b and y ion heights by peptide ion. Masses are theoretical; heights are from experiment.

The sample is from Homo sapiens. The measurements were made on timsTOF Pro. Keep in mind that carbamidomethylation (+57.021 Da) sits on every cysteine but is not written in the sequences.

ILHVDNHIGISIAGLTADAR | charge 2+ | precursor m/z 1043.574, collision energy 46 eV
- m/z 246.156 intensidad 52 = y2
- m/z 364.234 intensidad 72 = b3
- m/z 432.220 intensidad 42 = y4
- m/z 463.303 intensidad 93 = b4
- m/z 533.268 intensidad 40 = y5
- m/z 578.330 intensidad 13 = b5
- m/z 692.373 intensidad 100 = b6
- m/z 703.373 intensidad 23 = y7
- m/z 774.410 intensidad 40 = y8
- m/z 829.432 intensidad 54 = b7
- m/z 887.495 intensidad 12 = y9
- m/z 942.516 intensidad 54 = b8
- m/z 974.527 intensidad 47 = y10
- m/z 1112.621 intensidad 52 = b10
- m/z 1144.632 intensidad 28 = y12

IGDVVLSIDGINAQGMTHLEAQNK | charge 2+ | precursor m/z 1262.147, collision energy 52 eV
- m/z 261.156 intensidad 40 = y2
- m/z 286.140 intensidad 70 = b3
- m/z 385.208 intensidad 92 = b4
- m/z 389.214 intensidad 17 = y3
- m/z 460.251 intensidad 78 = y4
- m/z 484.277 intensidad 89 = b5
- m/z 589.294 intensidad 43 = y5
- m/z 597.361 intensidad 49 = b6
- m/z 684.393 intensidad 73 = b7
- m/z 702.378 intensidad 36 = y6
- m/z 797.477 intensidad 100 = b8
- m/z 839.437 intensidad 36 = y7
- m/z 912.504 intensidad 97 = b9
- m/z 940.485 intensidad 16 = y8
- m/z 969.525 intensidad 52 = b10
- m/z 1082.609 intensidad 16 = b11
- m/z 1128.547 intensidad 17 = y10
- m/z 1196.652 intensidad 36 = b12
- m/z 1256.605 intensidad 73 = y11
- m/z 1267.689 intensidad 17 = b13
- m/z 1327.642 intensidad 68 = y12

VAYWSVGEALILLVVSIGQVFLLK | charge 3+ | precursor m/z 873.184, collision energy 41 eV
- m/z 260.197 intensidad 70 = y2
- m/z 334.176 intensidad 83 = b3
- m/z 373.281 intensidad 40 = y3
- m/z 520.255 intensidad 30 = b4
- m/z 520.349 intensidad 40 = y4
- m/z 607.287 intensidad 16 = b5
- m/z 619.418 intensidad 19 = y5
- m/z 706.356 intensidad 89 = b6
- m/z 747.476 intensidad 34 = y6
- m/z 804.498 intensidad 94 = y7
- m/z 892.420 intensidad 59 = b8
- m/z 917.582 intensidad 46 = y8
- m/z 963.457 intensidad 39 = b9
- m/z 1004.614 intensidad 59 = y9
- m/z 1076.541 intensidad 73 = b10
- m/z 1103.682 intensidad 33 = y10
- m/z 1142.688 intensidad 33 = y21(2+)
- m/z 1189.625 intensidad 14 = b11
- m/z 1202.751 intensidad 100 = y11
- m/z 1302.709 intensidad 14 = b12
- m/z 1315.835 intensidad 14 = y12

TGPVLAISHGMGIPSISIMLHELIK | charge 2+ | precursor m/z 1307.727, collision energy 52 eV
- m/z 502.324 intensidad 77 = y4
- m/z 639.382 intensidad 26 = y5
- m/z 652.403 intensidad 100 = b7
- m/z 876.494 intensidad 58 = b9
- m/z 1064.556 intensidad 28 = b11
- m/z 1234.661 intensidad 100 = b13

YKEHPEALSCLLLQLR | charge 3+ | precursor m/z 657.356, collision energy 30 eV
- m/z 288.203 intensidad 21 = y2
- m/z 392.685 intensidad 28 = b6(2+)
- m/z 416.262 intensidad 62 = y3
- m/z 428.203 intensidad 27 = b7(2+)
- m/z 484.745 intensidad 7 = b8(2+)
- m/z 501.792 intensidad 23 = y8(2+)
- m/z 528.261 intensidad 64 = b9(2+)
- m/z 529.346 intensidad 64 = y4
- m/z 558.267 intensidad 68 = b4
- m/z 608.277 intensidad 34 = b10(2+)
- m/z 642.430 intensidad 100 = y5
- m/z 658.374 intensidad 36 = y11(2+)
- m/z 664.819 intensidad 36 = b11(2+)
- m/z 706.900 intensidad 7 = y12(2+)
- m/z 721.361 intensidad 39 = b12(2+)
- m/z 755.514 intensidad 24 = y6
- m/z 777.903 intensidad 44 = b13(2+)
- m/z 784.362 intensidad 22 = b6
- m/z 839.951 intensidad 28 = y14(2+)
- m/z 841.932 intensidad 31 = b14(2+)
- m/z 855.400 intensidad 15 = b7
- m/z 903.998 intensidad 16 = y15(2+)
- m/z 915.544 intensidad 17 = y7
- m/z 968.484 intensidad 28 = b8
- m/z 1002.576 intensidad 24 = y8
- m/z 1115.661 intensidad 21 = y9
- m/z 1186.698 intensidad 15 = y10
- m/z 1215.546 intensidad 27 = b10
- m/z 1328.630 intensidad 15 = b11

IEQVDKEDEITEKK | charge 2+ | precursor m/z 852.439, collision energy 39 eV
- m/z 371.193 intensidad 100 = b3
- m/z 505.298 intensidad 13 = y4
- m/z 585.288 intensidad 27 = b5
- m/z 747.425 intensidad 27 = y6
- m/z 862.452 intensidad 25 = y7
- m/z 1119.589 intensidad 61 = y9
- m/z 1199.579 intensidad 81 = b10
- m/z 1333.685 intensidad 43 = y11

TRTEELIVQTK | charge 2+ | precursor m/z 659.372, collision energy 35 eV
- m/z 248.160 intensidad 100 = y2
- m/z 359.204 intensidad 46 = b3
- m/z 475.287 intensidad 33 = y4
- m/z 488.246 intensidad 46 = b4
- m/z 588.372 intensidad 18 = y5
- m/z 617.289 intensidad 47 = b5
- m/z 701.456 intensidad 28 = y6
- m/z 730.373 intensidad 17 = b6
- m/z 843.457 intensidad 71 = b7
- m/z 942.525 intensidad 45 = b8
- m/z 1070.584 intensidad 34 = b9
- m/z 1171.632 intensidad 11 = b10

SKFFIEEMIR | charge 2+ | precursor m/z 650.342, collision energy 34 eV
- m/z 216.134 intensidad 16 = b2
- m/z 363.203 intensidad 58 = b3
- m/z 419.243 intensidad 38 = y3
- m/z 510.271 intensidad 27 = b4
- m/z 548.286 intensidad 45 = y4
- m/z 623.355 intensidad 33 = b5
- m/z 677.329 intensidad 84 = y5
- m/z 752.398 intensidad 21 = b6
- m/z 790.413 intensidad 75 = y6
- m/z 937.481 intensidad 100 = y7
- m/z 1084.550 intensidad 36 = y8